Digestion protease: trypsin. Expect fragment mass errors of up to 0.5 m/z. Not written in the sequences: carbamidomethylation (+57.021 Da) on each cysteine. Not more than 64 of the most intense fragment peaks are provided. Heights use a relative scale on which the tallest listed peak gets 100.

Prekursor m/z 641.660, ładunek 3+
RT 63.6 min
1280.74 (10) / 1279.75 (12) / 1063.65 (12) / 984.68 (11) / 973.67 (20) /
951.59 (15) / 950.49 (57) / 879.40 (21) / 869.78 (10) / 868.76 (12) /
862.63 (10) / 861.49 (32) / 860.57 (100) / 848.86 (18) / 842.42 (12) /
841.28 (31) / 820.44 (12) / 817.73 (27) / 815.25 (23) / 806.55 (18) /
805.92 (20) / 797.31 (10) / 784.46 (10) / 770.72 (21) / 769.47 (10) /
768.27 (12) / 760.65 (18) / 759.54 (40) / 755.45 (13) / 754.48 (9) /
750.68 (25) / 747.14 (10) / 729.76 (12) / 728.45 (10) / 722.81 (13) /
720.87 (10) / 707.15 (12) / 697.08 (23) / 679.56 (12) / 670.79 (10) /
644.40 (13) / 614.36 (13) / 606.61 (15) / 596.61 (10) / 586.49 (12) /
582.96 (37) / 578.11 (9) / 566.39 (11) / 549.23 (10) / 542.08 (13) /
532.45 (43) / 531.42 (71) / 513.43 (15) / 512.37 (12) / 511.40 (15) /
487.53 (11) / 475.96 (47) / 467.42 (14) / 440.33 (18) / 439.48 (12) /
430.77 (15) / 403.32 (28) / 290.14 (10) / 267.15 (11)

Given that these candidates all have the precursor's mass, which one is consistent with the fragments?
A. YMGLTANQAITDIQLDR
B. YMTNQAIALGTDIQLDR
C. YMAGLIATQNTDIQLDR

A fits best. Counting the matched b and y ions gives 18 for A, 11 for B and 13 for C.

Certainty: 0.99
Marked peaks:
267.15,a2
290.14,y2
403.32,y3
440.33,b8++
475.96,b9++
487.53,y8++
513.43,y4-H2O
531.42,y4
566.39,b5
582.96,b11++
679.56,y12++
697.08,b13++
759.54,y6
760.65,y6 iso1
815.25,y15++
817.73,b15++
860.57,y7
861.49,y7 iso1
950.49,b9
951.59,b9 iso1
973.67,y8
1063.65,b10
1279.75,b12
1280.74,b12 iso1